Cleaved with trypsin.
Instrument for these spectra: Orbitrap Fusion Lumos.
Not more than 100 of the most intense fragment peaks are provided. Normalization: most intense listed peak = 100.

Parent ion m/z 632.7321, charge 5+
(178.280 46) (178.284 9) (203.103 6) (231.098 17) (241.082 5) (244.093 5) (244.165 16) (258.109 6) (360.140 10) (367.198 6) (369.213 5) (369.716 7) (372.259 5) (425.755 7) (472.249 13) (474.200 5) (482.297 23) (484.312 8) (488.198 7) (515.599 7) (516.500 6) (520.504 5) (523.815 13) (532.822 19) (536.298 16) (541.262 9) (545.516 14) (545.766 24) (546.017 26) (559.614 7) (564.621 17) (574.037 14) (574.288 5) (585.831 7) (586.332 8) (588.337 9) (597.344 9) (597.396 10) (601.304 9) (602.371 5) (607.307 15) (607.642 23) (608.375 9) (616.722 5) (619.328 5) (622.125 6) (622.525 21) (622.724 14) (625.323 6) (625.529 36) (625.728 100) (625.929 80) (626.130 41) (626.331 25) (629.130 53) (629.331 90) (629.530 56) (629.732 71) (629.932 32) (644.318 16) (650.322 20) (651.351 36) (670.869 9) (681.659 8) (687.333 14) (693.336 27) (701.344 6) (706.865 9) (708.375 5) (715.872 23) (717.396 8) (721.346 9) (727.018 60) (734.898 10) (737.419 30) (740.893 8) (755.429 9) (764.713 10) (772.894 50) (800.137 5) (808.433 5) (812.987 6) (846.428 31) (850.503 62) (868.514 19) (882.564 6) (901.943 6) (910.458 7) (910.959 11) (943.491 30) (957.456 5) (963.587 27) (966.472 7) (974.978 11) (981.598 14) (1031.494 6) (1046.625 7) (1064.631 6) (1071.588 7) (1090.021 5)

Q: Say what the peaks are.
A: 244.165 y2 | 372.259 y3 | 602.371 y5 | 717.396 y6 | 943.491 y8 | 472.249 y8^2 | 1071.588 y9 | 536.298 y9^2 | 585.831 y10^2 | 651.351 y11^2 | 715.872 y12^2 | 772.894 y13^2 | 515.599 y13^3 | 564.621 y14^3 | 910.458 y15^2 | 607.307 y15^3 | 974.978 y16^2 | 650.322 y16^3 | 693.336 y17^3 | 1090.021 y18^2 | 727.018 y18^3 | 764.713 y19^3 | 755.429 b7 | 868.514 b8 | 981.598 b9 | 670.869 b12^2 | 734.898 b13^2 | 808.433 b14^2 | 706.865 y12-H2O^2 | 901.943 y15-NH3^2 | 966.472 y16-NH3^2 | 367.198 b4-H2O | 608.375 b6-H2O | 737.419 b7-H2O | 369.213 b7-H2O^2 | 850.503 b8-H2O | 425.755 b8-H2O^2 | 963.587 b9-H2O | 482.297 b9-H2O^2 | 1064.631 b10-H2O | 532.822 b10-H2O^2 | 597.344 b11-H2O^2 | 629.130 precursor-H2O^5 | 629.331 precursor-NH3^5 | 203.103 internal TE-CO | 231.098 internal TE | 244.093 internal NE | 258.109 internal EQ | 360.140 internal TEE | 474.200 internal NEMV | 484.312 internal LKLE | 488.198 internal TEEQ | 586.332 y10^2+i | 607.642 y15^3+i | 629.530 precursor-NH3^5+i | 629.732 precursor-NH3^5+2i | 629.932 precursor-NH3^5+3i | 910.959 y15^2+i

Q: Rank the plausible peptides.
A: EAALKLELLTEEQFNEMVKPEDMVKPK 99%

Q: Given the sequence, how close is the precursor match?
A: The calculated m/z is 632.7321, so the error is -0.1 ppm.

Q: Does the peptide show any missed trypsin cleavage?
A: 1 (after K5).